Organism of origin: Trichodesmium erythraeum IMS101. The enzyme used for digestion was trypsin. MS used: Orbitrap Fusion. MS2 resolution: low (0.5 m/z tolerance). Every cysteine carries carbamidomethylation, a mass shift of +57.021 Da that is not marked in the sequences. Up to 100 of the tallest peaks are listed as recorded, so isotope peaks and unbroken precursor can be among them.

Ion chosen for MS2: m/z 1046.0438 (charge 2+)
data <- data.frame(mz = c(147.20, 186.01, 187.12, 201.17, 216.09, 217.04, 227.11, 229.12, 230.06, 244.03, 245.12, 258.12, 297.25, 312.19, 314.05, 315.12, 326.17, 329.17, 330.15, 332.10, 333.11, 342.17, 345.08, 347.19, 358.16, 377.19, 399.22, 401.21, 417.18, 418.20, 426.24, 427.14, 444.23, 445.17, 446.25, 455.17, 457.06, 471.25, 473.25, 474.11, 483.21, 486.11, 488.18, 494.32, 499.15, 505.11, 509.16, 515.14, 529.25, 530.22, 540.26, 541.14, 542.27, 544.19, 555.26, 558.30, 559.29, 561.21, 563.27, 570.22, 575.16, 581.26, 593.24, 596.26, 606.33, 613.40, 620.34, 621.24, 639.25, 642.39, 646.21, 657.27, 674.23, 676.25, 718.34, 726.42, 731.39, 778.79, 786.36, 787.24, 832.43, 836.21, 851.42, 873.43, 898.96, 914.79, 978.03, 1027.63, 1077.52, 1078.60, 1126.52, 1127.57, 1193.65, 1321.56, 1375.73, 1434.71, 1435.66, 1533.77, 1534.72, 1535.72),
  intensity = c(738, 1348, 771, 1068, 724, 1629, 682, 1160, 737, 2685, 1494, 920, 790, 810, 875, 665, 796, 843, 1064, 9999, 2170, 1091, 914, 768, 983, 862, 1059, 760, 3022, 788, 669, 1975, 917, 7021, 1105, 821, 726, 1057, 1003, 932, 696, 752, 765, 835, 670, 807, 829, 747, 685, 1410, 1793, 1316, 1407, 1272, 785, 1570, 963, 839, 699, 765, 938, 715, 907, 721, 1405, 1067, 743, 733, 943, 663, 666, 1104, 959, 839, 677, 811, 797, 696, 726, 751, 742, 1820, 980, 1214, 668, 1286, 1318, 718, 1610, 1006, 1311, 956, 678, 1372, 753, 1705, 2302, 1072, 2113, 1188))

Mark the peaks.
{"147.20": "y1", "244.03": "y2", "473.25": "y4", "620.34": "y5", "1077.52": "y9", "1321.56": "y11", "1434.71": "y12", "1533.77": "y13", "217.04": "b2", "332.10": "b3", "445.17": "b4", "558.30": "b5", "657.27": "b6", "227.11": "y2-NH3", "731.39": "y6-NH3", "314.05": "b3-H2O", "427.14": "b4-H2O", "540.26": "b5-H2O", "639.25": "b6-H2O", "417.18": "a4", "530.22": "a5", "446.25": "b4 iso1", "1078.60": "y9 iso1"}

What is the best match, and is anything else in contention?
SEDLIVIEDLSEQFTKPK, very strong

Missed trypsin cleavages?
No, none.